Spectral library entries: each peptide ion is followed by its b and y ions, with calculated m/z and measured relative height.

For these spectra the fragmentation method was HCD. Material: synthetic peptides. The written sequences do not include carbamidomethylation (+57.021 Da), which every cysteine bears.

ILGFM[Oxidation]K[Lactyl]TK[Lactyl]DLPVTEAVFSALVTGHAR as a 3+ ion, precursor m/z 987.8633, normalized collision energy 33
175.119;251 y_1
227.175;104 b_2
284.197;56 b_3
440.236;140 b_7^2
440.236;140 y_4
541.284;228 y_5
597.807;158 b_9^2
640.353;306 y_6
654.349;146 b_10^2
702.876;84 b_11^2
752.410;89 b_12^2
753.437;338 y_7
778.417;95 b_6
779.423;79 y_15^2
802.934;67 b_13^2
824.474;229 y_8
911.506;695 y_9
1058.574;999 y_10
1079.581;106 b_8
1157.643;667 y_11
1194.608;337 b_9
1228.680;269 y_12
1307.692;390 b_10
1357.722;147 y_13
1358.717;151 b_24^2
1458.770;206 y_14
1654.891;174 y_16

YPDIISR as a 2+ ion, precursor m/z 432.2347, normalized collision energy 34
175.119;366 y_1
261.123;39 b_2
262.151;99 y_2
350.703;436 y_6^2
375.235;325 y_3
376.150;49 b_3
488.319;592 y_4
603.346;999 y_5
700.399;522 y_6

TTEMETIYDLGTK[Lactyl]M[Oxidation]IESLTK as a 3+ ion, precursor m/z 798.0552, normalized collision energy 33
147.113;792 y_1
203.103;494 b_2
248.160;718 y_2
332.145;493 b_3
361.245;182 y_3
448.277;881 y_4
519.281;369 y_8^2
569.805;185 y_9^2
577.319;631 y_5
690.403;999 y_6
693.276;282 b_6
837.439;979 y_7
1037.555;548 y_8
1084.450;216 b_9
1138.602;261 y_9
1195.624;850 y_10
1423.735;191 y_12